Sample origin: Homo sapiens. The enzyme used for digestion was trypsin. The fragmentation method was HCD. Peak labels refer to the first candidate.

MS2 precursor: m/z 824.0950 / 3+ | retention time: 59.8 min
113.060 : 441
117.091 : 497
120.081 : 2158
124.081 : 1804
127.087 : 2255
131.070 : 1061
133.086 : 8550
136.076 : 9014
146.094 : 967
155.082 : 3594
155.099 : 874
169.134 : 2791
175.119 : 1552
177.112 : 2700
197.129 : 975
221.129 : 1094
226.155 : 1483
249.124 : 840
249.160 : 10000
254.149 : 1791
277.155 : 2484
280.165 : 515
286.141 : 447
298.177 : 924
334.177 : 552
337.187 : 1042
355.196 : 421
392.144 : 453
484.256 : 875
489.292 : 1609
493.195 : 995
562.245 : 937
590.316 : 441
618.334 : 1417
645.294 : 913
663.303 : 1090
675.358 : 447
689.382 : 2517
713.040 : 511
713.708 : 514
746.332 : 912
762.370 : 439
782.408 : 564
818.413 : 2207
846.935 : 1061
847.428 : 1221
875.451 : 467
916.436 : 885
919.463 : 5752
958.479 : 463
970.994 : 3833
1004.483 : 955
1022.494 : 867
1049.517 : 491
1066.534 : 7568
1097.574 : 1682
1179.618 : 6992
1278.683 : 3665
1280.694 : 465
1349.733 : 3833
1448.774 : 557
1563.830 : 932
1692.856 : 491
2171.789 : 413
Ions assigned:
m/z 120.081: Imm-F
m/z 127.087: internal GP-CO
m/z 136.076: Imm-Y
m/z 155.082: internal GP
m/z 169.134: internal PV-CO
m/z 175.119: y1
m/z 197.129: internal PV
m/z 221.129: internal TF-CO
m/z 249.124: internal TF
m/z 249.160: a2
m/z 254.149: internal GPV
m/z 277.155: b2
m/z 280.165: internal PVT-H2O
m/z 286.141: internal DVA
m/z 298.177: internal PVT
m/z 334.177: b3
m/z 355.196: internal GPVT
m/z 392.144: internal FED
m/z 489.292: y3
m/z 493.195: internal TFED
m/z 590.316: y9 2+
m/z 618.334: y4
m/z 675.358: y11 2+
m/z 689.382: y5
m/z 713.040: y18 3+
m/z 782.408: y13 2+
m/z 818.413: y6
m/z 846.935: y14 2+
m/z 919.463: y7
m/z 970.994: y16 2+
m/z 1004.483: b9-H2O
m/z 1022.494: b9
m/z 1049.517: y8-NH3
m/z 1066.534: y8
m/z 1097.574: y19 2+
m/z 1179.618: y9
m/z 1278.683: y10
m/z 1349.733: y11
m/z 1448.774: y12
m/z 1563.830: y13
m/z 1692.856: y14
Potential peptides:
1. YLGPVTFEDVAVLFTEAEWKR (prob. 0.99)
Formula: C117H172N26O33
Calculated monoisotopic mass: 2469.2580 Da
Error: +2.1 ppm
Protein: Zinc finger protein 589 (ZNF589, Q86UQ0)
Location: 31-51